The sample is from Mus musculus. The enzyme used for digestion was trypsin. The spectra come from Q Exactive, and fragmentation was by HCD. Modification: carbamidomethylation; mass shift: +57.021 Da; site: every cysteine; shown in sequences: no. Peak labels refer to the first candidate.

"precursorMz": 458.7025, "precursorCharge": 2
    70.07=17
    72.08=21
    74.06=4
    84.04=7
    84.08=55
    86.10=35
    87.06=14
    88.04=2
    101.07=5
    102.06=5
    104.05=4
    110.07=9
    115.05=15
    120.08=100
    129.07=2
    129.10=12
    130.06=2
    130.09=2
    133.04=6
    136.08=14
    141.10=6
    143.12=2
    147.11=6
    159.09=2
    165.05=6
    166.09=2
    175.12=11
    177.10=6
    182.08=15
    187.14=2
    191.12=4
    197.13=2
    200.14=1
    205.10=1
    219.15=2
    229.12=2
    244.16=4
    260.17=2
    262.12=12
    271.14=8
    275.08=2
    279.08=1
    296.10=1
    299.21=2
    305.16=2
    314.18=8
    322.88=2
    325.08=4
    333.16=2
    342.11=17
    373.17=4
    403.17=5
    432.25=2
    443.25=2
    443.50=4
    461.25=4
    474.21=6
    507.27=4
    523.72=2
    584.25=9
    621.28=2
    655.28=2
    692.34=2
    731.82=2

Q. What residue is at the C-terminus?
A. Tyrosine, symbol Y.

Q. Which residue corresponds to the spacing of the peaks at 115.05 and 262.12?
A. Difference 147.07, in line with phenylalanine (F) (residue mass 147.07).

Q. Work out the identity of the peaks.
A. 120.08 imm(F); 342.11 y2; 182.08 y1; 115.05 b2; 136.08 imm(Y); 87.06 a2; 262.12 b3; 584.25 y3; 474.21 int AK[GG]C; 133.04 imm(C(cam)); 461.25 int FAK[GG]; 655.28 y4; 333.16 b4; 621.28 int FAK[GG]C; 305.16 a4

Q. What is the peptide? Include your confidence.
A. GGFAK[GG]CY, 0.98

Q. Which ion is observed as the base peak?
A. Identity of m/z 120.08: imm(F) - the immonium ion of phenylalanine.

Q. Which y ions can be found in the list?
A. y1, y2, y3 and y4.

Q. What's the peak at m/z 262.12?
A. m/z 262.12 = b3; the first 3 residues (GGF), charge 1+.

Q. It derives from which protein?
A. Serine/threonine-protein kinase PLK2 (Plk2, P53351), residues 88 to 94.